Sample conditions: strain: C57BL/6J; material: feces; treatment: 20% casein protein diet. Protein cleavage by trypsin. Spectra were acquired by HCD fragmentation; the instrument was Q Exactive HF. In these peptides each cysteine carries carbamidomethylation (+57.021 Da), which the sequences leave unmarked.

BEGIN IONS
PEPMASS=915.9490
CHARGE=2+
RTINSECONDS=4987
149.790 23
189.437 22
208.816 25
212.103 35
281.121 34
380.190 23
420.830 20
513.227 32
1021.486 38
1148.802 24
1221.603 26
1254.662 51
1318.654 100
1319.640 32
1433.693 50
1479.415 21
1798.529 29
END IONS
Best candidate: NPSVDPSLAEM[Oxidation]TEVAVR
Assignment confidence: probable
Not ruled out: none
PTMs: oxidation on M11 | Explained intensity: 67% | Backbone bonds with an ion: 5 of 16 | Residues the ladder does not order: N1-P2, S3-V4, S7-L8, A9-R17
Peak assignments: 1021.486 y9; 1221.603 y11; 1318.654 y12; 1433.693 y13; 212.103 b2; 513.227 b5; 1254.662 y12-CH4SO; 281.121 b3-H2O; 380.190 b4-H2O